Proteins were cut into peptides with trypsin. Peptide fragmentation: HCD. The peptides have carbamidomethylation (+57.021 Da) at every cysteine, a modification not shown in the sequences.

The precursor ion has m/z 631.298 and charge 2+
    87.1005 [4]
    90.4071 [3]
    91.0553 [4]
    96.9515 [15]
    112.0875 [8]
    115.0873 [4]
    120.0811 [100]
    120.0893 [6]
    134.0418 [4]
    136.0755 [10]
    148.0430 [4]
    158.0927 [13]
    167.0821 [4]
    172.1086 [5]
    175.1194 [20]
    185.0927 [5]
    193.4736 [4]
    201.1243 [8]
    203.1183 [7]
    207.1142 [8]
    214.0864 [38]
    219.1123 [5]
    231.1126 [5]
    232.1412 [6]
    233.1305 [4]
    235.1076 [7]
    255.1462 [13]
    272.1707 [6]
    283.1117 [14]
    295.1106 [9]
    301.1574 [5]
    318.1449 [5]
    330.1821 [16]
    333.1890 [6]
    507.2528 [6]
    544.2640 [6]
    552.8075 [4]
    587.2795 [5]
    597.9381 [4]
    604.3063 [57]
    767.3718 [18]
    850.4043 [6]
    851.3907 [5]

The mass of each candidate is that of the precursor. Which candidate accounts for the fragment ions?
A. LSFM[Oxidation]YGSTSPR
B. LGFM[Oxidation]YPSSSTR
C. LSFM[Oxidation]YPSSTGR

Candidate C.

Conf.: 99%
Peak labels: 112.0875 R-17 immonium, 120.0811 F immonium, 136.0755 Y immonium, 158.0927 y1-17, 167.0821 internal-PS-18, 175.1194 y1, 185.0927 internal-PS, 201.1243 b2, 207.1142 internal-SF-28, 232.1412 y2, 235.1076 internal-SF, 295.1106 internal-FM[Oxidation], 330.1821 b3-18, 333.1890 y3, 507.2528 y5, 587.2795 y6-17, 604.3063 y6, 767.3718 y7, 850.4043 y8-64